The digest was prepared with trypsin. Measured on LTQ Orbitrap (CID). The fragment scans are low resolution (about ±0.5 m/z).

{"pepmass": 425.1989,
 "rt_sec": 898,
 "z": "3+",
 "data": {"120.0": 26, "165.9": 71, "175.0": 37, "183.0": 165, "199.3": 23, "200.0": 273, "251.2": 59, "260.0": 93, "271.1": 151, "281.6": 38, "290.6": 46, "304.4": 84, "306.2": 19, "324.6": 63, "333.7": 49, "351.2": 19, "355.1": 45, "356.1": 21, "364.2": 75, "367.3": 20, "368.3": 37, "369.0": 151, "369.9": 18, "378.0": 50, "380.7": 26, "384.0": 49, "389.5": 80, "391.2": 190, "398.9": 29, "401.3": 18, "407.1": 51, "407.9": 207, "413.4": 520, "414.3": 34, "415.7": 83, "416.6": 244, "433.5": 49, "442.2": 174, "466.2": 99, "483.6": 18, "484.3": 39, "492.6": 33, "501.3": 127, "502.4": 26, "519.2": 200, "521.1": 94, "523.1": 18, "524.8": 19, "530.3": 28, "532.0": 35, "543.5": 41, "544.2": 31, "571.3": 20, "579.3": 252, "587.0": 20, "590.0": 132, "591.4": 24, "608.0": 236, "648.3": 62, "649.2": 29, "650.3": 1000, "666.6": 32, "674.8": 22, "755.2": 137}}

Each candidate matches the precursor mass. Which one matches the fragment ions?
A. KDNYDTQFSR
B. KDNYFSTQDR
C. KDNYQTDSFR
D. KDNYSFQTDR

Answer: D (KDNYSFQTDR).

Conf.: 99%
Fragment assignments:
120.0  F immonium
175.0  y1
260.0  y4²⁺
304.4  b5²⁺
333.7  y5²⁺
391.2  y3
442.2  b7²⁺
492.6  b8²⁺
519.2  y4
521.1  b4
608.0  b5
755.2  b6